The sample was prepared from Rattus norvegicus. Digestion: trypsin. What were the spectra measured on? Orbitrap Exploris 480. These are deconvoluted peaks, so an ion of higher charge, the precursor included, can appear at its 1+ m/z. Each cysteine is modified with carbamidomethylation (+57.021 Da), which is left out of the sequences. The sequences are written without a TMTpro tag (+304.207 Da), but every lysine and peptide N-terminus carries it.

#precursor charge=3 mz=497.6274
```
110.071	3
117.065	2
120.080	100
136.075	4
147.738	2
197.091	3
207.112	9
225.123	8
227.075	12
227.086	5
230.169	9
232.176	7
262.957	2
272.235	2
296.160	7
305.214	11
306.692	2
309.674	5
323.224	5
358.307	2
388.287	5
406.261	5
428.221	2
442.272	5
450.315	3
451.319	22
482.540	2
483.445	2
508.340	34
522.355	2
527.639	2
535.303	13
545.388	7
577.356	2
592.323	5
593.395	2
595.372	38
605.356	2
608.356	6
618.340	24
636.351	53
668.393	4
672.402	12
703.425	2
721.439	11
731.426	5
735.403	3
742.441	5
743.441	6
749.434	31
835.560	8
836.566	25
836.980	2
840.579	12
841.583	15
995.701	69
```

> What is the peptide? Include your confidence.
TETLFSGK
How sure: 99%
Next best: n/a

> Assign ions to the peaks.
451.319 y1, 508.340 y2, 595.372 y3, 742.441 y4, 406.261 b1, 535.303 b2, 636.351 b3, 749.434 b4, 577.356 y3-H2O, 618.340 b3-H2O, 731.426 b4-H2O, 608.356 a3, 721.439 a4, 120.080 F immonium, 305.214 cleaved tag

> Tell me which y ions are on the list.
y1, y2, y3 and y4.

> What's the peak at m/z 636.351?
At m/z 636.351: b3, corresponding to the first 3 residues (TET), charge 1+.